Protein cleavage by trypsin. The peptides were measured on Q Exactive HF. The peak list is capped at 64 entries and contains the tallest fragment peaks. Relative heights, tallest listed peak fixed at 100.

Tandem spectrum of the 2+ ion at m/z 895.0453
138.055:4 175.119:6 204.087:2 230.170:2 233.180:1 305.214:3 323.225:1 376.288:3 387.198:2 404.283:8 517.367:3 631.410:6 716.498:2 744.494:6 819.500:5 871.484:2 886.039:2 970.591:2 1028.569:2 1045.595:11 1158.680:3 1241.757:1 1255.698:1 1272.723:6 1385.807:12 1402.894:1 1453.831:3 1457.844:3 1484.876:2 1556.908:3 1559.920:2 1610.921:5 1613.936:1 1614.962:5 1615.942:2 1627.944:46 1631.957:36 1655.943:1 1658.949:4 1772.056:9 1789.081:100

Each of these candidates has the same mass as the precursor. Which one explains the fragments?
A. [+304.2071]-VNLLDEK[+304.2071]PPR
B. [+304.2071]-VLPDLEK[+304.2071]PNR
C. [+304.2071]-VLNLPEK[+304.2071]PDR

The answer is C.

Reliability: 0.99
Identified fragments:
175.119: y1
387.198: y3
819.500: y4
1045.595: y6
1158.680: y7
1272.723: y8
1385.807: y9
404.283: b1
517.367: b2
631.410: b3
744.494: b4
970.591: b6
1402.894: b7
1614.962: b9
1028.569: y6-NH3
1255.698: y8-NH3
376.288: a1
716.498: a4
886.039: parent-H2O++
1789.081: parent
871.484: internal PEK[+304.2071]PD
305.214: tag ion